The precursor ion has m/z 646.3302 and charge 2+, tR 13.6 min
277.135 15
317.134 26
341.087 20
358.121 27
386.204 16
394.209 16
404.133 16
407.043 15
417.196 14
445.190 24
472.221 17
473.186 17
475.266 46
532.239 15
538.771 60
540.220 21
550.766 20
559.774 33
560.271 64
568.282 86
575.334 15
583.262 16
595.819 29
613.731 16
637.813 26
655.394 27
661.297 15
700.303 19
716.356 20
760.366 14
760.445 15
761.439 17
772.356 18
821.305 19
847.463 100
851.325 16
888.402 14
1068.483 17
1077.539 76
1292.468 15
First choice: GVC[Carbamidomethyl]QSSVVAGTAR, more likely than not
Fragment ions: 847.463 y9, 568.282 y11^2+, 475.266 y5, 559.774 y11-NH3^2+, 655.394 y7-H2O, 317.134 b3, 637.813 precursor-NH3^2+, 445.190 b4, 700.303 b7-H2O, 760.445 y8, 417.196 a4

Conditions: Digestion: trypsin. Tandem mass spectra were obtained on Q Exactive.